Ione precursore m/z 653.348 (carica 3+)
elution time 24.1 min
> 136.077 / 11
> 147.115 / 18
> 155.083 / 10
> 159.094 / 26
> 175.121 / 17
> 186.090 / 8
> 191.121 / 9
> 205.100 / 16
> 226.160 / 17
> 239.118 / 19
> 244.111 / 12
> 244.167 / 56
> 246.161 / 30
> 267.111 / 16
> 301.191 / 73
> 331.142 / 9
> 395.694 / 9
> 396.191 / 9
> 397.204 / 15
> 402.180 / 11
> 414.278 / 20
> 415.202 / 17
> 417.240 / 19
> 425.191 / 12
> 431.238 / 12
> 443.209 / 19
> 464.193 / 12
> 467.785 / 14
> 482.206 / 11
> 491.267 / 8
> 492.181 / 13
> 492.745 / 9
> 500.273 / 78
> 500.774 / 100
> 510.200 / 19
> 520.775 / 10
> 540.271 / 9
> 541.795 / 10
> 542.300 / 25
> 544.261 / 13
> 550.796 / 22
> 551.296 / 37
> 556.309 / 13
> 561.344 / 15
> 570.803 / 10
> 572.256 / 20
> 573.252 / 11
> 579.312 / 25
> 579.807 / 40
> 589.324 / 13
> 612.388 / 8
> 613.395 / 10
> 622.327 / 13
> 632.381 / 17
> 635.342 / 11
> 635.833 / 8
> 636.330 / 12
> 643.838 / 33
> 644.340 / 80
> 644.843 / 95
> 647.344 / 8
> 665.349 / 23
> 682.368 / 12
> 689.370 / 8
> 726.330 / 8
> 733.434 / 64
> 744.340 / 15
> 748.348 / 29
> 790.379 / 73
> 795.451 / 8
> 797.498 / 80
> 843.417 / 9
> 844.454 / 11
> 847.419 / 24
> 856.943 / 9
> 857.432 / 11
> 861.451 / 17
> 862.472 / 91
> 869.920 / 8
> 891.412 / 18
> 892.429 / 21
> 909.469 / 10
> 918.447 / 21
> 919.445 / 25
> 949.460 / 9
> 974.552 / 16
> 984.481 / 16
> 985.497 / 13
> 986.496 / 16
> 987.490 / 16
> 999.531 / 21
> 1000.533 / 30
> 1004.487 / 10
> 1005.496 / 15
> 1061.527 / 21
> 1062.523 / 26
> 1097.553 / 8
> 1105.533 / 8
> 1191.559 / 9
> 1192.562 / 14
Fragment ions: 159.09 -> imm. W, 175.12 -> y1, 191.12 -> b3-18^2, 246.16 -> y2, 415.20 -> y7-18^2, 431.24 -> b7^2, 492.75 -> y8^2, 540.27 -> y9-18^2, 556.31 -> b9^2, 647.34 -> y11^2, 665.35 -> b5, 748.35 -> y6, 844.45 -> b7-17, 847.42 -> y7, 856.94 -> b14^2, 861.45 -> b7, 974.55 -> b8, 984.48 -> y8, 1097.55 -> y9
Rank 1: ERLEHPVLHVSWNDAR (90%)
Elemental formula: C86H132N28O25 | Monoisotopic mass: 1956.9918 Da | Matched intensity: 14% | Cleavages seen: 7 of 15 | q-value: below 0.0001 | Protein match: Inactive C-alpha-formylglycine-generating enzyme 2 (SUMF2, Q8NBJ7) | Residues: 138-153 | Taxon: Homo sapiens | Precursor neutral mass: 1957.022 Da | Residues whose order the peaks leave open: E1-H5, P6-V7, S11-D14

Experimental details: Biological source: Homo sapiens. Experimental condition: strain: HK-2; material: cells. Proteolysis was carried out with trypsin. Measured on Q Exactive (HCD).